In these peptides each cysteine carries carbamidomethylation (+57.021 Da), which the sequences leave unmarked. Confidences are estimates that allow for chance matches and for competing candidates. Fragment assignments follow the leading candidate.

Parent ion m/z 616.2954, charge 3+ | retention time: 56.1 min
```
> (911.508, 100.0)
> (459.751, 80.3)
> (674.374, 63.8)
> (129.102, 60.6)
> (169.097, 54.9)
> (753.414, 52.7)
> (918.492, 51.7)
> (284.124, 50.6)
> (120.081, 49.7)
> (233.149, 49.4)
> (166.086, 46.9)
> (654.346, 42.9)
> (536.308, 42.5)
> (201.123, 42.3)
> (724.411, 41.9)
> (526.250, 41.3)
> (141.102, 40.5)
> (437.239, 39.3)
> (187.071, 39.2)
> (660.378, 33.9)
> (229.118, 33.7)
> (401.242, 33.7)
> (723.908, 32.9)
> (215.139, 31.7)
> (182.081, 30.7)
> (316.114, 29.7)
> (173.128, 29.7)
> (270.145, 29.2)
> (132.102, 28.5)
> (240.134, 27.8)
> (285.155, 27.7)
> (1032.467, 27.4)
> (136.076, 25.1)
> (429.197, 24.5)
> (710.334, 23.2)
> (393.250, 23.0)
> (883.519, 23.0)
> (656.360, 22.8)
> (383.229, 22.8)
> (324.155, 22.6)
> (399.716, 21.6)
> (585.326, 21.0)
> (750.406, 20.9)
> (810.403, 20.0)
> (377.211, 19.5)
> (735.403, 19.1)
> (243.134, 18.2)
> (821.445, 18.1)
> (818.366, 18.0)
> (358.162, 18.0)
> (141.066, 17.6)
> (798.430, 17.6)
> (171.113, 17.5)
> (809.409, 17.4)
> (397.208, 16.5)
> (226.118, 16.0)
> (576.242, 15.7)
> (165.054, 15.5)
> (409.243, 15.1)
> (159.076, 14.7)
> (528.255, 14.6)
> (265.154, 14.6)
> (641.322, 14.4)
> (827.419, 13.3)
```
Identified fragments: immonium Y at 136.076, a2 at 159.076, y1 at 182.081, b2 at 187.071, b3 at 316.114, b4 at 429.197, y4 at 576.242, y6 at 818.366
Proposed peptides:
1. ADELVELSTALEHQEY (fairly confident)
Monoisotopic mass: 1845.8632 Da
Precursor mass error: +0.6 ppm
Intensity explained: 10%
Backbone bonds with an ion: 6 of 15
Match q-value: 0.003
Protein match: Complement component 1 Q subcomponent-binding protein, mitochondrial (C1QBP, Q07021)
Residues: 253-268
Protein's organism: Homo sapiens
Observed mass: 1845.864 Da
Order not shown by the fragments: A1-D2, V5-A10, L11-E12, H13-E15
Probably mixed in: IGNLNESVTPADLEKVF/3 at m/z 615.99, with y1 at 166.086, b2 at 171.113, y2 at 265.154, b3 at 285.155, y3 at 393.250, b6 at 641.322, y6 at 750.406, y7 at 821.445, y8 at 918.492

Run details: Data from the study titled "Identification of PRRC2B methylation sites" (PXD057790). organism=Homo sapiens. Experimental condition: strain: HEK 293T; extract: chymotrypsin digest. Digestion enzyme: chymotrypsin. The instrument in this experiment was Q Exactive; ions were fragmented by HCD.